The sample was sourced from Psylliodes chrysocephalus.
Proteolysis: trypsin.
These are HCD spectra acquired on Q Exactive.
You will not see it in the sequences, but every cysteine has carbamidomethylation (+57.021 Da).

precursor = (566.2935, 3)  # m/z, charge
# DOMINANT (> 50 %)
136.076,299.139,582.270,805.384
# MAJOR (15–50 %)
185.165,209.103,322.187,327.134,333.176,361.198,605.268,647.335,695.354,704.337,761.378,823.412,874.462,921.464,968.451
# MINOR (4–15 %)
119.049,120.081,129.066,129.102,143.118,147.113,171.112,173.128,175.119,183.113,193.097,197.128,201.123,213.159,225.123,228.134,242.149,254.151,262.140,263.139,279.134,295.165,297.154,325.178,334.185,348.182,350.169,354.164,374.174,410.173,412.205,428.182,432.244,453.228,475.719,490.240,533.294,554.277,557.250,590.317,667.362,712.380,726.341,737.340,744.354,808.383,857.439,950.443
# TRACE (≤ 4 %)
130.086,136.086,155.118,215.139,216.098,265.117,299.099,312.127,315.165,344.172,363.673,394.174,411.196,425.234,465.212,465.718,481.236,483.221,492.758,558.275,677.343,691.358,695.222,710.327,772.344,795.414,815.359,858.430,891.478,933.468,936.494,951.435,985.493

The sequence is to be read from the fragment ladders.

With a charge of 3+, the precursor at m/z 566.2935 amounts to 1695.859 Da as a neutral molecule.

From a start of water plus a proton (19.018), the y ions read from the C-terminal end:
y1 147.113: +128.095 = K
y2 262.140: +115.027 = D
y3 333.176: +71.036 = A
y4 432.244: +99.068 = V
y5 533.294: +101.050 = T
y6 590.317: +57.023 = G
y7 647.335: +57.018 = G
y8 761.378: +114.043 = N
y9 874.462: +113.084 = L/I
The whole peptide (MH+) lies 822.40 above the last y ion, matching an open gap

b series read N-terminus first; origin at a proton (1.007):
b2 209.103: +208.096 = a gap that could be A + H
b3 322.187: +113.084 = L/I
b4 453.228: +131.041 = M
b5 582.270: +129.042 = E
b6 695.354: +113.084 = L/I
b7 823.412: +128.058 = Q
b8 936.494: +113.082 = L/I

These singly charged ions give only part of the sequence: <208.096>LMELQLNGGTVADK. Leu and Ile weigh the same, so both are written L.

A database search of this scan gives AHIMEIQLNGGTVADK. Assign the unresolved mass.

Gap 208.096 -> AH (208.096)
Total: 1695.861 Da calculated, 1695.859 Da from the precursor.

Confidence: 99%
Peak assignments:
* 129.102 = y1-H2O
* 130.086 = y1-NH3
* 147.113 = y1
* 209.103 = b2
* 216.098 = int GGT
* 262.140 = y2
* 315.165 = y3-H2O
* 322.187 = b3
* 333.176 = y3
* 348.182 = b6++
* 374.174 = int IME
* 412.205 = b7++
* 425.234 = a4
* 432.244 = y4
* 453.228 = b4
* 492.758 = y10-H2O++
* 533.294 = y5
* 554.277 = a5
* 582.270 = b5
* 590.317 = y6
* 647.335 = y7
* 667.362 = a6
* 677.343 = b6-H2O
* 695.354 = b6
* 744.354 = y8-NH3
* 761.378 = y8
* 795.414 = a7
* 823.412 = b7
* 857.439 = y9-NH3
* 874.462 = y9
* 936.494 = b8
* 985.493 = y10-NH3